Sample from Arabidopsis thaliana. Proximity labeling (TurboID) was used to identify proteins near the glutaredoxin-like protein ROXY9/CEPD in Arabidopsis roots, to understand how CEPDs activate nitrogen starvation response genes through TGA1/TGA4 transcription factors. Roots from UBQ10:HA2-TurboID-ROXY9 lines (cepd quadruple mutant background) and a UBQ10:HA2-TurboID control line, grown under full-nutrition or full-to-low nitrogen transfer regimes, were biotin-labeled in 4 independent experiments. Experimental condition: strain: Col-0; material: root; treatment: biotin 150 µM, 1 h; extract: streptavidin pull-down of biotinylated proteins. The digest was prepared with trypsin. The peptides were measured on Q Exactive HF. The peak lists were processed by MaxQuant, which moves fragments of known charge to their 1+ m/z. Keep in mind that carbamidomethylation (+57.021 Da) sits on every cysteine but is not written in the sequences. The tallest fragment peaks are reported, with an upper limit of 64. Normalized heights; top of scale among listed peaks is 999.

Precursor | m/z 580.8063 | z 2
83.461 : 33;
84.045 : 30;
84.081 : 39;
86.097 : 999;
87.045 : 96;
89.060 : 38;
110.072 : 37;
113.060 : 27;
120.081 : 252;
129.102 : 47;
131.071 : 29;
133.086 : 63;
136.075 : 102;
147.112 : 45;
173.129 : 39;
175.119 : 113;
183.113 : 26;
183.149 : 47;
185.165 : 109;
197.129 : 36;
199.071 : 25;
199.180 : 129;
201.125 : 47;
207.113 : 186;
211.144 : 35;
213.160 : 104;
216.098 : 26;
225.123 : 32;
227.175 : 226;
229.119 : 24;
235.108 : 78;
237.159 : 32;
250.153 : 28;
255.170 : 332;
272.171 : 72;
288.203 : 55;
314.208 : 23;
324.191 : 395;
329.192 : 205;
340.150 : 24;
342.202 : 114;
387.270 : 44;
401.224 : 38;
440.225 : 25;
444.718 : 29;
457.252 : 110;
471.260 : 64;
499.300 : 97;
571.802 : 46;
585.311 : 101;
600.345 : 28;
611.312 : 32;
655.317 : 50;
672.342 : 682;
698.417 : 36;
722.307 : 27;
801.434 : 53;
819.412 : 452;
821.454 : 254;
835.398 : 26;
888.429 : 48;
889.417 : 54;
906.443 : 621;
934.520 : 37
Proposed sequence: [+27.9949]-IISFSQQGPR
P(correct): 80%
Assigned peaks:
Imm-Q-NH3 84.045
Imm-L/I 86.097
Imm-F 120.081
int IS-CO 173.129
y1 175.119
int IS-H2O 183.113
int IS 201.125
int SF-CO 207.113
int SQ 216.098
a2 227.175
int SF 235.108
b2-H2O 237.159
b2 255.170
y2 272.171
a3 314.208
b3-H2O 324.191
y3 329.192
b3 342.202
y4-NH3 440.225
y8-H2O^2+ 444.718
y4 457.252
b4-H2O 471.260
prec-H2O^2+ 571.802
y5 585.311
y6-NH3 655.317
y6 672.342
y7 819.412
y8-H2O 888.429
y8-NH3 889.417
y8 906.443